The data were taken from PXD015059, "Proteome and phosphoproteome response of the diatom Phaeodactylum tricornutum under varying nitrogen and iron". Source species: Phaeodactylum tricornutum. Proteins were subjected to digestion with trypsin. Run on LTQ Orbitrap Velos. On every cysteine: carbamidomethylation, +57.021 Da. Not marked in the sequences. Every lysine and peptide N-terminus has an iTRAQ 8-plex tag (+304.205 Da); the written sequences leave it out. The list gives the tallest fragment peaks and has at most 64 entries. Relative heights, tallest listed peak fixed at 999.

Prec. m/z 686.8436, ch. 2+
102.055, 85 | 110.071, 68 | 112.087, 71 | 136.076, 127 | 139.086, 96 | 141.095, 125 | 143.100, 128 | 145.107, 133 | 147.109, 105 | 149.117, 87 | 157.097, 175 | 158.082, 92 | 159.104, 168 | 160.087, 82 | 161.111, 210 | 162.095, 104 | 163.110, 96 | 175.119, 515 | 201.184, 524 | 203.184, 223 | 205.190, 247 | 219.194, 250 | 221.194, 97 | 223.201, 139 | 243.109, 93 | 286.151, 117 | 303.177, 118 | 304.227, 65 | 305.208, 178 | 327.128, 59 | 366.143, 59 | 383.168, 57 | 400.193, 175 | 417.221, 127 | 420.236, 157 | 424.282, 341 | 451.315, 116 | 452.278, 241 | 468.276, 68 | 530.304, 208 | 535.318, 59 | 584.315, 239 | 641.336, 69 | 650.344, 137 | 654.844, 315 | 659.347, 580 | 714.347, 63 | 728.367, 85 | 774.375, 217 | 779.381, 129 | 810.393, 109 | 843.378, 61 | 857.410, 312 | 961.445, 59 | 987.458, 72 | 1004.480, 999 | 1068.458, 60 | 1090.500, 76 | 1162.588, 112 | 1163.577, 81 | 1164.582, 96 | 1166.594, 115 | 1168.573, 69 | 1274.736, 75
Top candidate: FM[Oxidation]DELNQR [0.99]
Molecular formula: C51[13C]7H93N16[15N]O19S
Error: -2.4 ppm
Intensity explained: 37%
Bond coverage: 7 of 7
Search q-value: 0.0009
Protein match: Eukaryotic translation initiation factor 5B (PTTT1_LOCUS49502, A0A8J9SIJ2)
Location: 452-459
Neutral mass: 1371.673 Da
Peak annotations: 102.055: immonium E, 112.087: immonium R-NH3, 175.119: y1, 286.151: y2-NH3, 303.177: y2, 400.193: y3-NH3, 417.221: y3, 424.282: a1, 452.278: b1, 530.304: y4, 535.318: b2-CH4SO, 641.336: y5-H2O, 650.344: b3-CH4SO, 654.844: p-CH4SO^2, 659.347: y5, 714.347: b3, 774.375: y6, 843.378: b4, 857.410: y7-CH4SO